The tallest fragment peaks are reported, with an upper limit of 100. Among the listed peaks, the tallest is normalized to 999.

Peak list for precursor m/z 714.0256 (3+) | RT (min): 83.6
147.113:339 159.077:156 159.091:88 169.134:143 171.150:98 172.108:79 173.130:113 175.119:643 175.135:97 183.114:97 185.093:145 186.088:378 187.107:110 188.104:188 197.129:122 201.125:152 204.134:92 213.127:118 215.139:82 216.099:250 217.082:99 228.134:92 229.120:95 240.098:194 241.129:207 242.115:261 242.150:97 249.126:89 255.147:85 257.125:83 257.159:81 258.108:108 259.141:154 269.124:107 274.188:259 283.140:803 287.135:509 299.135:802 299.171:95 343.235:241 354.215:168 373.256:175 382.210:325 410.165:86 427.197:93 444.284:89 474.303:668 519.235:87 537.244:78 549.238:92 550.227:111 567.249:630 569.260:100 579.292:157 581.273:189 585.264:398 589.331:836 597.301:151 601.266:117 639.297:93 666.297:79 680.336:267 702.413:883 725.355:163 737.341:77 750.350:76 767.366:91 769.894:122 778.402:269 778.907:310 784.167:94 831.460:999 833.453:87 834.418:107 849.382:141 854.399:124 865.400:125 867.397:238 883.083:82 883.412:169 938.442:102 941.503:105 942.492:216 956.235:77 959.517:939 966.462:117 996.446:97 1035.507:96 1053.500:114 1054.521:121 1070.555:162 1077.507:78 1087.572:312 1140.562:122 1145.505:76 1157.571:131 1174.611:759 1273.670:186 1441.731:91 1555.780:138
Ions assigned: 159.077 int(GT) | 173.130 int(TV-CO) | 175.119 y1 | 183.114 int(TV-H2O) | 186.088 b3 | 187.107 int(VS) | 188.104 int(SQ-CO) | 201.125 int(TV) | 216.099 int(SQ) | 217.082 int(DT) | 228.134 int(QV) | 229.120 int(LD) | 240.098 int(QE-H2O) | 257.125 int(QQ) | 257.159 y2-NH3 | 258.108 int(QE) | 259.141 a4 | 269.124 b4-H2O | 274.188 y2 | 283.140 int(GQP) | 287.135 b4 | 299.135 int(P(+15.99)GQ) | 373.256 y3 | 382.210 int(PGQV) | 474.303 y4 | 567.249 b7-H2O | 579.292 y10-NH3^2 | 585.264 b7 | 589.331 y5 | 597.301 int(PGQVSQ) | 702.413 y6 | 769.894 y14-NH3^2 | 778.402 y14^2 | 778.907 y14^2 13C | 831.460 y7 | 849.382 b10-H2O | 867.397 b10 | 941.503 y8-H2O | 942.492 y8-NH3 | 959.517 y8 | 966.462 b11 | 1053.500 b12 | 1070.555 y9-NH3 | 1087.572 y9 | 1157.571 y10-NH3 | 1174.611 y10 | 1273.670 y11 | 1441.731 y13-NH3
Possible identities:
  GAGTP(+15.99)GQPGQVSQQELDTVVR (moderate, 70%)
  anything else (very low, 30%)
Neutral mass: 2139.055 Da

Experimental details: Sample origin: Rattus norvegicus. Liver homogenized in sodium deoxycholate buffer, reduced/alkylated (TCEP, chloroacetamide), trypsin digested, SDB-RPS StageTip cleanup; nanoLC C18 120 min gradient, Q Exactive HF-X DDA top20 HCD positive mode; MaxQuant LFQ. Proteins were cut into peptides with trypsin. Fragmentation method: HCD.